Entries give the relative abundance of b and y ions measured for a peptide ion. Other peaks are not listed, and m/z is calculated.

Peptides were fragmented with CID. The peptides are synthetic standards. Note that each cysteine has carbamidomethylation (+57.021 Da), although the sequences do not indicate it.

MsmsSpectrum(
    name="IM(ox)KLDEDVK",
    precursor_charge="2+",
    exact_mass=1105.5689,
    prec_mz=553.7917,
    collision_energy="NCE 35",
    mz_values=np.array([861.402, 846.457, 246.181, 718.362, 497.250, 490.251, 617.333, 605.278, 960.471, 261.127, 502.306, 423.732, 389.222, 361.208, 746.375, 993.492, 431.205, 303.142, 373.691, 309.170]),
    intensity_values=np.array([100, 77, 62, 38, 36, 19, 17, 17, 12, 11, 7, 7, 6, 6, 6, 2, 2, 1, 1, 1]),
    ann=["b7", "y7", "y2", "y6", "y8++", "y4", "b5", "y5", "b8", "b2", "b4", "y7++", "b3", "y3", "b6", "y8", "b7++", "y5++", "b6++", "b5++"]
)

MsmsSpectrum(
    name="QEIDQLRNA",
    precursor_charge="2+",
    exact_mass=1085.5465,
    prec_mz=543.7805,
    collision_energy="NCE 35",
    mz_values=np.array([360.199, 716.369, 473.283, 601.342, 499.257, 829.453, 371.193, 883.463, 204.098, 415.230, 486.219, 258.108, 727.362, 442.235, 614.278, 358.688, 479.751, 301.174, 958.495, 997.506, 237.145]),
    intensity_values=np.array([100, 66, 64, 45, 41, 37, 22, 21, 18, 17, 14, 14, 7, 5, 4, 4, 2, 2, 1, 1, 1]),
    ann=["y3", "y6", "y4", "y5", "b8++", "y7", "b3", "b7", "y2", "y7++", "b4", "b2", "b6", "b7++", "b5", "y6++", "y8++", "y5++", "y8", "b8", "y4++"]
)

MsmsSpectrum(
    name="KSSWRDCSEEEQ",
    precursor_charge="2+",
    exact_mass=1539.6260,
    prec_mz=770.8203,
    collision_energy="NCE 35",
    mz_values=np.array([697.786, 760.374, 633.264, 1412.538, 706.773, 1136.479, 1265.521, 1394.564, 1325.506, 645.347, 568.743, 1238.474, 663.257, 781.267, 1052.395, 920.404, 621.236, 1007.436, 276.119, 896.294, 619.741, 534.204, 405.162, 460.706, 504.222, 489.246, 216.134, 303.166]),
    intensity_values=np.array([100, 23, 20, 15, 15, 14, 13, 12, 9, 7, 6, 4, 4, 4, 4, 3, 3, 3, 2, 2, 2, 1, 1, 1, 1, 1, 1, 1]),
    ann=["b11++", "b6", "b10++", "y11", "y11++", "b9", "b10", "b11", "y10", "b5", "b9++", "y9", "y10++", "y6", "y8", "b7", "y5", "b8", "y2", "y7", "y9++", "y4", "y3", "b7++", "b8++", "b4", "b2", "b3"]
)

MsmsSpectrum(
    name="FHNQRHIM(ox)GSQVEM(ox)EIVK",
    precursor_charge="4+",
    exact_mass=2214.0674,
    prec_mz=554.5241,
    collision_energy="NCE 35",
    mz_values=np.array([676.817, 764.386, 726.352, 527.584, 635.343, 451.547, 657.305, 484.570, 619.610, 432.231, 863.454, 382.697, 488.308, 928.912, 576.596, 985.454, 612.788, 864.391, 246.181, 540.761, 790.873, 408.861, 359.265, 318.175, 467.244, 496.260, 539.776, 399.178, 644.321, 606.306, 410.702, 379.851, 908.956, 342.172, 228.451, 285.135, 820.396, 683.337, 563.620, 311.832, 933.480, 200.092, 641.805, 180.136, 991.513, 698.347, 1135.566, 274.137, 264.122, 965.977]),
    intensity_values=np.array([100, 40, 33, 28, 27, 26, 17, 17, 15, 14, 9, 8, 7, 7, 6, 6, 6, 5, 4, 3, 3, 2, 2, 2, 2, 2, 2, 1, 1, 1, 1, 1, 1, 1, 1, 1, 1, 1, 1, 1, 1, 1, 1, 1, 1, 1, 1, 1, 1, 1]),
    ann=["b11++", "y6", "b12++", "b13+++", "y5", "b11+++", "b16+++", "b12+++", "b15+++", "y7++", "y7", "y6++", "y4", "b15++", "b14+++", "b16++", "b10++", "b14++", "y2", "b8++", "b13++", "b10+++", "y3", "y5++", "b7++", "y8++", "y9++", "b3", "y16+++", "y15+++", "b6++", "b9+++", "y15++", "b5++", "b5+++", "b2", "b6", "b5", "y14+++", "b7+++", "b7", "b3++", "y11++", "y3++", "y8", "y12++", "y10", "b6+++", "b4++", "y16++"]
)

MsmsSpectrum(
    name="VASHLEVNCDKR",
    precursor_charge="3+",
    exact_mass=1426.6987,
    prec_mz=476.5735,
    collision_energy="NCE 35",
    mz_values=np.array([629.304, 664.822, 303.214, 585.788, 396.195, 517.258, 460.716, 637.330, 563.253, 578.271, 171.113, 692.314, 395.204, 175.119, 508.288, 418.241, 152.111, 346.661, 736.399, 1125.499, 425.725, 920.425, 791.383, 1033.510, 850.442, 289.639, 258.145, 505.740, 319.169, 209.624, 1010.472, 198.106, 1170.568]),
    intensity_values=np.array([100, 45, 26, 26, 21, 19, 11, 11, 7, 7, 6, 5, 5, 5, 5, 4, 4, 4, 4, 3, 3, 2, 2, 2, 2, 2, 2, 1, 1, 1, 1, 1, 1]),
    ann=["y10++", "y11++", "y2", "y9++", "y6++", "y8++", "y7++", "b6", "b10++", "y4", "b2", "y5", "b4", "y1", "b5", "y3", "y2++", "y5++", "b7", "b10", "b8++", "y7", "y6", "y8", "b8", "y4++", "b3", "b9++", "b6++", "y3++", "b9", "b4++", "y9"]
)

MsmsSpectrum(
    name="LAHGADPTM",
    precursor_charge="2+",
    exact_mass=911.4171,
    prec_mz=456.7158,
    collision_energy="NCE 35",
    mz_values=np.array([382.190, 763.373, 591.244, 565.273, 150.058, 348.159, 662.326, 450.246, 251.106, 379.209, 364.655, 322.187, 400.174, 331.666, 463.186, 728.303, 534.223, 190.108, 185.128, 799.340, 283.140]),
    intensity_values=np.array([100, 95, 47, 45, 38, 37, 21, 16, 13, 4, 4, 4, 4, 3, 3, 3, 2, 1, 1, 1, 1]),
    ann=["b8++", "b8", "y6", "b6", "y1", "y3", "b7", "b5", "y2", "b4", "y7++", "b3", "y8++", "b7++", "y4", "y7", "y5", "b4++", "b2", "y8", "b6++"]
)

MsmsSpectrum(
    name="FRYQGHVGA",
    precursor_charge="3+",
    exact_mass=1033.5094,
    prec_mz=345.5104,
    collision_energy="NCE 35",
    mz_values=np.array([473.238, 444.228, 444.727, 440.225, 366.177, 395.193, 304.177, 298.153, 284.646, 246.145, 147.076, 467.240, 152.592, 234.124, 220.616, 568.284, 731.347, 383.204, 652.320, 595.299, 789.379]),
    intensity_values=np.array([100, 84, 84, 74, 60, 52, 49, 29, 12, 11, 11, 7, 7, 6, 4, 3, 3, 1, 1, 1, 1]),
    ann=["b8++", "y8++", "b7++", "y5", "y7++", "b6++", "b2", "b4++", "y6++", "y3", "y2", "b3", "b2++", "b3++", "y5++", "y6", "y7", "y4", "b5", "b4", "b6"]
)

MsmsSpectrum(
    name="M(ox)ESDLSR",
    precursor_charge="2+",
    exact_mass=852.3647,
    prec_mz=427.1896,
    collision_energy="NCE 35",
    mz_values=np.array([577.294, 262.151, 277.085, 490.262, 375.235, 364.117, 175.119, 706.337, 479.144, 592.228, 679.260, 289.151]),
    intensity_values=np.array([100, 35, 33, 30, 17, 13, 11, 10, 9, 5, 3, 2]),
    ann=["y5", "y2", "b2", "y4", "y3", "b3", "y1", "y6", "b4", "b5", "b6", "y5++"]
)

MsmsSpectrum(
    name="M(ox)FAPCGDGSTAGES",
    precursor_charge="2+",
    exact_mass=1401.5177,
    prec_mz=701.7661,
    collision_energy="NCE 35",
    mz_values=np.array([1037.384, 366.148, 1111.418, 295.111, 623.232, 795.280, 780.301, 939.333, 1040.381, 608.252, 680.253, 464.199, 852.302, 292.114, 1168.440, 940.331, 551.231, 363.151, 723.279, 1108.421, 463.201, 1297.482, 235.092, 1255.490]),
    intensity_values=np.array([100, 72, 45, 26, 25, 20, 18, 17, 17, 13, 9, 9, 9, 8, 6, 5, 5, 4, 4, 2, 2, 1, 1, 1]),
    ann=["y11", "b3", "b11", "b2", "b5", "b7", "y9", "b9", "b10", "y7", "b6", "y5", "b8", "y3", "b12", "y10", "y6", "y4", "y8", "y12", "b4", "b13", "y2", "y13"]
)

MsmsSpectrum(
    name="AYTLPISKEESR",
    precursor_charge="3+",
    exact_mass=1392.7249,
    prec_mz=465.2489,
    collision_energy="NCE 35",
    mz_values=np.array([580.320, 473.254, 235.108, 529.796, 262.151, 520.236, 336.155, 661.851, 735.363, 449.239, 648.331, 391.194, 368.185, 324.669, 424.727, 437.755, 945.500, 502.277, 175.119, 566.798, 260.622, 610.314, 659.376, 546.292, 1058.584, 848.447, 746.408, 874.503, 1003.546]),
    intensity_values=np.array([100, 73, 20, 12, 7, 4, 4, 3, 2, 2, 2, 2, 2, 1, 1, 1, 1, 1, 1, 1, 1, 1, 1, 1, 1, 1, 1, 1, 1]),
    ann=["y10++", "y8++", "b2", "y9++", "y2", "y4", "b3", "y11++", "y6", "b4", "y5", "y3", "y6++", "y5++", "y7++", "b8++", "y8", "b9++", "y1", "b10++", "y4++", "b11++", "b6", "b5", "y9", "y7", "b7", "b8", "b9"]
)

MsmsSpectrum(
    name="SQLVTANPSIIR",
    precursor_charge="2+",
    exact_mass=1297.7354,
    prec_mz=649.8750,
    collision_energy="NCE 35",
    mz_values=np.array([871.500, 585.372, 699.415, 970.568, 770.452, 329.182, 428.250, 1083.652, 600.335, 714.378, 216.098, 529.298, 542.330, 288.203, 1011.547, 401.287, 1124.631, 488.319, 811.431, 898.463, 606.359, 436.253, 350.211]),
    intensity_values=np.array([100, 64, 48, 44, 37, 37, 27, 22, 21, 20, 19, 17, 16, 11, 9, 6, 4, 3, 2, 2, 2, 1, 1]),
    ann=["y8", "y5", "y6", "y9", "y7", "b3", "b4", "y10", "b6", "b7", "b2", "b5", "y10++", "y2", "b10", "y3", "b11", "y4", "b8", "b9", "y11++", "y8++", "y6++"]
)

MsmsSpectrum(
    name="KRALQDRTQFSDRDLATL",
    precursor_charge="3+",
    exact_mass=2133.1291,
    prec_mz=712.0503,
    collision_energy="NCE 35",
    mz_values=np.array([723.876, 925.474, 688.399, 549.312, 890.458, 434.759, 597.383, 859.440, 889.955, 833.413, 1037.526, 1003.524, 1266.632, 803.426, 769.384, 285.203, 868.511, 666.363, 622.847, 233.150, 801.927, 469.325, 485.283, 1002.024, 356.240, 356.709, 633.820, 1165.585, 951.501, 519.267, 532.298, 712.410, 583.296, 915.982, 417.271, 969.559, 402.217, 304.187, 299.195, 1097.617, 1446.745, 235.166, 1602.846, 1244.686, 1537.760, 1331.718, 1422.734]),
    intensity_values=np.array([100, 97, 75, 27, 25, 17, 13, 12, 11, 11, 11, 11, 9, 8, 8, 8, 8, 7, 6, 6, 5, 4, 4, 4, 4, 4, 4, 3, 3, 3, 3, 2, 2, 2, 2, 1, 1, 1, 1, 1, 1, 1, 1, 1, 1, 1, 1]),
    ann=["b12++", "y16++", "y6", "b9++", "y8", "b7++", "b5", "b14++", "y15++", "y14++", "y9", "y17++", "y11", "y7", "y13++", "b2", "b7", "b11++", "b10++", "y2", "b13++", "b4", "b8++", "b17++", "b3", "b6++", "y11++", "y10", "b16++", "y9++", "y5", "b6", "y10++", "b15++", "y4", "b8", "y7++", "y3", "b5++", "b9", "b12", "b4++", "b13", "b10", "y13", "b11", "y12"]
)

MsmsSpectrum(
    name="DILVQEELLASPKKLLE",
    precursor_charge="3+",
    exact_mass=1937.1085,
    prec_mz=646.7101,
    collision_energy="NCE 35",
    mz_values=np.array([855.506, 798.964, 749.430, 342.202, 229.118, 685.401, 441.271, 407.755, 896.035, 620.879, 556.358, 630.419, 443.274, 698.372, 1124.620, 502.324, 569.329, 839.493, 782.951, 814.503, 1053.583, 727.471, 261.145, 885.540, 940.499, 364.239, 998.624, 912.048, 374.229, 827.415, 1111.708, 1497.852]),
    intensity_values=np.array([100, 46, 33, 7, 6, 3, 3, 3, 2, 2, 1, 1, 1, 1, 1, 1, 1, 1, 1, 1, 1, 1, 1, 1, 1, 1, 1, 1, 1, 1, 1, 1]),
    ann=["y15++", "y14++", "y13++", "b3", "b2", "y12++", "b4", "y7++", "b16++", "y11++", "y10++", "y5", "y8++", "b6", "b10", "y4", "b5", "b15++", "b14++", "y7", "b9", "y6", "y2", "y8", "b8", "y6++", "y9", "y16++", "y3", "b7", "y10", "y13"]
)